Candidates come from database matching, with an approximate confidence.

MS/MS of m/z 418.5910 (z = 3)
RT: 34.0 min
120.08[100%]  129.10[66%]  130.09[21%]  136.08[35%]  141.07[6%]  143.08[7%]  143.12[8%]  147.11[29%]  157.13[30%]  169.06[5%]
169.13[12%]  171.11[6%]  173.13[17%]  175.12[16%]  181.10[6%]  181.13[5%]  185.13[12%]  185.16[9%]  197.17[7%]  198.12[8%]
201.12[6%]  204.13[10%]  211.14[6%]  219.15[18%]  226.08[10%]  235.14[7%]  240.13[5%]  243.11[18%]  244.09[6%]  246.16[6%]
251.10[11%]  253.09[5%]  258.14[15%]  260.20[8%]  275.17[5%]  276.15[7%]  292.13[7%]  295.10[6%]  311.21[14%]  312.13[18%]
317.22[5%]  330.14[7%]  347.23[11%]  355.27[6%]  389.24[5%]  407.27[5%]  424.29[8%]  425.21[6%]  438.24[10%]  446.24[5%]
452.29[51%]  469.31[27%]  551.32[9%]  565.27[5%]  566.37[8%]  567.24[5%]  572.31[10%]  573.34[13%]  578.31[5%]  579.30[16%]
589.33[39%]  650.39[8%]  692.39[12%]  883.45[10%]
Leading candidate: KLINPVNQSIK [confident]
Modifications: none
Formula: C56H100N16O16
Precursor mass error: +0.7 ppm
Interpreted peaks: y1 = 147.11; y2 = 260.20; y3 = 347.23; y5 = 589.33; b3 = 355.27; b4 = 469.31; b5 = 566.37; y1-H2O = 129.10; y1-NH3 = 130.09; y5-NH3 = 572.31; b3-H2O^2+ = 169.13; b4-NH3 = 452.29; b5-NH3^2+ = 275.17; int NQS-H2O = 312.13; int NQS = 330.14; int NPVN = 425.21

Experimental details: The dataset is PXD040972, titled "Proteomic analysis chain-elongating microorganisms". Experimental condition: organism: Clostridium kluyveri-dominated enrichment culture; material: cell pellet; medium: mineral medium. Proteins were proteolysed with trypsin. Acquisition: HCD on Q Exactive.